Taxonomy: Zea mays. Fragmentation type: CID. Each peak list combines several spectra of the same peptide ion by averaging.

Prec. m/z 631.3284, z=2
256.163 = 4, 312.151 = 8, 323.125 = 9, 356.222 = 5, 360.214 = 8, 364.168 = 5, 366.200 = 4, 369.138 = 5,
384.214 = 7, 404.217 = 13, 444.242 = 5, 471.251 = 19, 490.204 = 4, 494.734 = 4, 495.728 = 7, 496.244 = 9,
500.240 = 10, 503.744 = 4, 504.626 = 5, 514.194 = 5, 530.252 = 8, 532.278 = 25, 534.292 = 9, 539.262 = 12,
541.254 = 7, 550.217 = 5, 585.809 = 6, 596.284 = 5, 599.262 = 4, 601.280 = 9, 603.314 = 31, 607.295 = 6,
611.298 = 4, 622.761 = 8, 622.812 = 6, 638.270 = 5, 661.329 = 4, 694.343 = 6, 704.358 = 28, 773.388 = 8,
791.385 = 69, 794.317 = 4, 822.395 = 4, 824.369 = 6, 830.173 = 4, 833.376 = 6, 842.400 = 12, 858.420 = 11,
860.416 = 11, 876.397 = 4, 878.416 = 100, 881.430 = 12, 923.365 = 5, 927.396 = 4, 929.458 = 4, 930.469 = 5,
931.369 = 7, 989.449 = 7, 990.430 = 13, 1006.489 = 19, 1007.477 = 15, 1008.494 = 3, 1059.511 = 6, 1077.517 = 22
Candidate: ALAQSSTAQASAR
Probability: 99%
Alternative assignments: none in contention
Matched intensity: 63%
Bond coverage: 9 of 12
Peaks accounted for: 256.163 b3, 404.217 y4, 471.251 b5, 494.734 y10-H2O(2+), 503.744 y10(2+), 530.252 y11-H2O(2+), 532.278 y5, 539.262 y11(2+), 541.254 b6-NH3, 603.314 y6, 622.812 precursor-NH3(2+), 704.358 y7, 773.388 y8-H2O, 791.385 y8, 858.420 b9, 860.416 y9-H2O, 878.416 y9, 929.458 b10, 989.449 y10-NH3, 1006.489 y10, 1007.477 y10+i, 1008.494 y10+2i, 1059.511 y11-H2O, 1077.517 y11